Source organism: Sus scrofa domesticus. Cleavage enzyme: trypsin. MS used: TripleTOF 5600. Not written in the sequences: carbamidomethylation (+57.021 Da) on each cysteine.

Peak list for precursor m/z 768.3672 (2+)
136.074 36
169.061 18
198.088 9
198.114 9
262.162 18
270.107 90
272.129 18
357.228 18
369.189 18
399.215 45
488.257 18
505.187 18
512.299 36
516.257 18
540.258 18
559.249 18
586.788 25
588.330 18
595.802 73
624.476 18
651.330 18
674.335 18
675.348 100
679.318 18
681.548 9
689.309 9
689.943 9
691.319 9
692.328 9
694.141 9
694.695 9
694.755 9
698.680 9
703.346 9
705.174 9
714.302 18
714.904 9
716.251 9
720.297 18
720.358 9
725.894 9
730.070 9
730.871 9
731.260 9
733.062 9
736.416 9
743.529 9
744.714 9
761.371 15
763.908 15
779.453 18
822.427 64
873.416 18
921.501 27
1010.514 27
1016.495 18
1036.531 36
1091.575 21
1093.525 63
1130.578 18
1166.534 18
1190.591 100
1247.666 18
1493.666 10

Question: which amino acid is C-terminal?
R, arginine.

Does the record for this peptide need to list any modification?
Yes. On the peptide: cyclisation to pyroglutamate on the N-terminus.

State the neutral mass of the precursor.
From (m/z − 1.00728) × 2 we get 1534.720 Da.

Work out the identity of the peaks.
399.215 y3, 512.299 y4, 675.348 y5, 822.427 y6, 921.501 y7, 1036.531 y8, 1093.525 y9, 1190.591 y10, 595.802 y10++, 714.302 b7, 586.788 y10-H2O++, 270.107 int PGD, 136.074 imm(Y)

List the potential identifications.
  [-17.0265]-QAYPGDVFYLHSR	99%